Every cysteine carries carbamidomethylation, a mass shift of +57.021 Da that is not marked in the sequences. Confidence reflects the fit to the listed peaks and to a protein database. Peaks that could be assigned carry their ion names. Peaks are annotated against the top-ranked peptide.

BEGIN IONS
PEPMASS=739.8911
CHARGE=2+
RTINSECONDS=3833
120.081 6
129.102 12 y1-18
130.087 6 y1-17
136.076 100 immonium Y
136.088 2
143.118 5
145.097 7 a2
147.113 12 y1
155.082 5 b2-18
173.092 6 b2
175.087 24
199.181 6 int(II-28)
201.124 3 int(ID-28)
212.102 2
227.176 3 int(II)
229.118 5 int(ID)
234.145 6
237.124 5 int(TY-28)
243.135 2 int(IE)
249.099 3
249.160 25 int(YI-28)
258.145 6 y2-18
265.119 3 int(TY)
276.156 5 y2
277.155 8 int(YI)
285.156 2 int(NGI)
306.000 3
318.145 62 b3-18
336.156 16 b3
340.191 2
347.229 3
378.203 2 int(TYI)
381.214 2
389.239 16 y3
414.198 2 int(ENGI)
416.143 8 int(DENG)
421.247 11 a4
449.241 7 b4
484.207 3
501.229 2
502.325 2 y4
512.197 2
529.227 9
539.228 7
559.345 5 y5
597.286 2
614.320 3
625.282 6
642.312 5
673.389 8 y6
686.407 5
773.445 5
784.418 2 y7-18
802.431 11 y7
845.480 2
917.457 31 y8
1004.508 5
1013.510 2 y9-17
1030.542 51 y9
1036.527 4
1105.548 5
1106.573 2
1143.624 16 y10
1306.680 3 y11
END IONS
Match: ATYIIDENGIIEK (high)
Mods: none
Precursor error: +0.8 ppm
Backbone bonds with an ion: 11 of 12
From protein: thioredoxin-dependent peroxiredoxin (bcp, Q187D3)
Location: 120-132
Neutral mass: 1477.768 Da

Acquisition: The sample material stems from Clostridioides difficile 630. Recorded for this sample: strain: 630; material: spores; extract: total spore proteins, urea 8 M. Protease used: trypsin. Acquired on Q Exactive HF with HCD.